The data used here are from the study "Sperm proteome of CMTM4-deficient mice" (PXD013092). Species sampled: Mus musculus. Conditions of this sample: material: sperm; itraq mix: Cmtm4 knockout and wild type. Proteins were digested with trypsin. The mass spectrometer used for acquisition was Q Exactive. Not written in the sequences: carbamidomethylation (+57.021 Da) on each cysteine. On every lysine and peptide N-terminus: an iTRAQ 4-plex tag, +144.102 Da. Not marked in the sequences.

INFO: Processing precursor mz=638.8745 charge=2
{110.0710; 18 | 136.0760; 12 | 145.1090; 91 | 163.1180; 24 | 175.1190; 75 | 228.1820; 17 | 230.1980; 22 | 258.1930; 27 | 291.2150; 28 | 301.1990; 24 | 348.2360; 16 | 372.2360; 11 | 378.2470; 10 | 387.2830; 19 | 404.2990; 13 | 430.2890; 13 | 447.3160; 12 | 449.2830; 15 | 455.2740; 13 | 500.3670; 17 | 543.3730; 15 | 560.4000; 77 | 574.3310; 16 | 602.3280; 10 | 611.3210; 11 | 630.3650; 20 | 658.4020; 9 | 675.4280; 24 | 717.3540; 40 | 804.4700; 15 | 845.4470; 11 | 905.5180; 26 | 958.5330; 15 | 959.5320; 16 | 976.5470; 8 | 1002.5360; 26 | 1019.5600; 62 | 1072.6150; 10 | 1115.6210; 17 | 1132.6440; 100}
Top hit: LNTEDIKR
Match confidence: 99%
Alternative assignments: none close
Elemental formula: C49[13C]6H97N15[15N]2O17
Theoretical neutral mass: 1275.7390 Da
Error: -3.6 ppm
Share of listed intensity explained: 60%
Bonds covered: 7 of 7
Protein: ATP-citrate synthase (Acly, Q91V92)
Location: 160-167
Species: Mus musculus
Observed mass: 1275.734 Da
Residues whose order the peaks leave open: none
Ions assigned: 145.11 (tag ion), 560.40 (y3), 175.12 (y1), 1019.56 (y7), 717.35 (b5), 258.19 (b1), 905.52 (y6), 1002.54 (y7-17), 675.43 (y4), 230.20 (a1), 630.37 (prec-17^2+), 574.33 (a4), 543.37 (y3-17), 804.47 (y5), 430.29 (y2-17), 455.27 (b3-18), 447.32 (y2), 372.24 (b2), 602.33 (b4), 658.40 (y4-17)